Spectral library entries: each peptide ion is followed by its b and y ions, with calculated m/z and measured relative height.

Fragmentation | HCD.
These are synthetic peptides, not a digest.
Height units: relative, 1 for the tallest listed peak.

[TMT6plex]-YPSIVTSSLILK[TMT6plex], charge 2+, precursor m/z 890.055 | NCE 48
> 393.23 1.00 b1
> 376.28 0.58 y1
> 489.36 0.38 y2
> 577.32 0.37 b3
> 690.40 0.28 b4
> 602.44 0.16 y3
> 789.47 0.11 b5
> 490.29 0.08 b2
> 715.53 0.05 y4
> 977.55 0.05 b7
> 889.59 0.04 y6
> 890.52 0.04 b6
> 990.64 0.04 y7
> 1064.58 0.04 b8
> 802.56 0.03 y5
> 1089.71 0.02 y8

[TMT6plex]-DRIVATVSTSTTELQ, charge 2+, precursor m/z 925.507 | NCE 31
> 795.93 1.00 b13 2+
> 147.08 0.34 y1
> 852.47 0.32 b14 2+
> 260.16 0.28 y2
> 731.41 0.16 b12 2+
> 680.89 0.15 b11 2+
> 630.36 0.13 b10 2+
> 984.60 0.11 b7
> 586.85 0.09 b9 2+
> 1590.85 0.09 b13
> 345.20 0.08 b1
> 536.32 0.06 b8 2+
> 492.81 0.05 b7 2+
> 885.54 0.05 b6
> 1071.64 0.05 b8
> 1259.72 0.05 b10
> 1360.76 0.05 b11
> 784.49 0.04 b5
> 1172.68 0.04 b9
> 389.20 0.03 y3
> 490.25 0.03 y4
> 501.30 0.03 b2
> 1703.94 0.03 b14
> 614.38 0.02 b3
> 1461.81 0.01 b12

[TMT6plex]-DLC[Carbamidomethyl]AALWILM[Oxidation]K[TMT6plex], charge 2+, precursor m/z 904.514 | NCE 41
> 760.39 1.00 b5
> 873.47 0.84 b6
> 345.20 0.66 b1
> 689.35 0.56 b4
> 618.31 0.47 b3
> 376.28 0.33 y1
> 1059.55 0.27 b7
> 458.28 0.25 b2
> 1172.63 0.12 b8
> 523.31 0.04 y2
> 636.40 0.04 y3
> 1285.72 0.03 b9
> 749.48 0.01 y4
> 935.56 0.01 y5

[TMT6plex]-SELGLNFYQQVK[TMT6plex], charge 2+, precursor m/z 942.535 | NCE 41
> 446.24 1.00 b2
> 616.35 0.82 b4
> 843.48 0.75 b6
> 376.28 0.68 y1
> 559.33 0.38 b3
> 729.43 0.38 b5
> 317.20 0.36 b1
> 475.34 0.28 y2
> 990.55 0.27 b7
> 603.40 0.19 y3
> 731.46 0.13 y4
> 894.52 0.11 y5
> 1153.61 0.10 b8
> 1281.67 0.07 b9
> 1041.59 0.04 y6
> 1155.64 0.04 y7
> 1409.73 0.03 b10
> 1325.74 0.02 y9

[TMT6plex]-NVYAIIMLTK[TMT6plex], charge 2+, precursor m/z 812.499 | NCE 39
> 344.21 1.00 b1
> 677.38 0.92 b4
> 376.28 0.69 y1
> 443.28 0.68 b2
> 606.34 0.66 b3
> 790.47 0.61 b5
> 477.32 0.39 y2
> 903.55 0.37 b6
> 721.45 0.35 y4
> 590.41 0.29 y3
> 834.53 0.27 y5
> 1034.59 0.16 b7
> 947.62 0.14 y6
> 1018.65 0.12 y7
> 1181.72 0.10 y8
> 1147.67 0.06 b8
> 509.83 0.02 y7 2+

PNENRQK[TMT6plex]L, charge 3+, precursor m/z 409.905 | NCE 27
> 565.83 1.00 y7 2+
> 508.81 0.23 y6 2+
> 444.28 0.12 y5 2+
> 548.81 0.07 b7 2+
> 212.10 0.04 b2
> 489.36 0.02 y2
> 132.10 0.01 y1
> 306.15 0.01 b5 2+
> 341.15 0.01 b3
> 617.42 0.01 y3

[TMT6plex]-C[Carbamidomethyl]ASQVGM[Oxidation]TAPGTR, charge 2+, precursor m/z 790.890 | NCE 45
> 501.28 1.00 y5
> 676.33 0.96 b4
> 390.20 0.80 b1
> 175.12 0.65 y1
> 430.24 0.56 y4
> 548.27 0.54 b3
> 461.24 0.42 b2
> 832.42 0.35 b6
> 775.40 0.28 b5
> 602.33 0.24 y6
> 276.17 0.07 y2
> 333.19 0.04 y3
> 979.45 0.02 b7

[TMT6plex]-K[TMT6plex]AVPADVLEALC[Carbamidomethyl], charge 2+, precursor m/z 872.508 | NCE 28
> 726.94 1.00 b10 2+
> 691.43 0.56 b9 2+
> 783.49 0.21 b11 2+
> 626.91 0.17 b8 2+
> 520.83 0.13 b6 2+
> 570.36 0.12 b7 2+
> 179.05 0.10 y1
> 292.13 0.10 y2
> 757.53 0.08 b3
> 363.17 0.03 y3
> 492.21 0.02 y4
> 1040.65 0.02 b6
> 1139.72 0.02 b7
> 1252.80 0.02 b8
> 1381.85 0.02 b9
> 1452.88 0.02 b10
> 587.43 0.01 b1
> 605.30 0.01 y5
> 658.47 0.01 b2
> 987.48 0.01 y9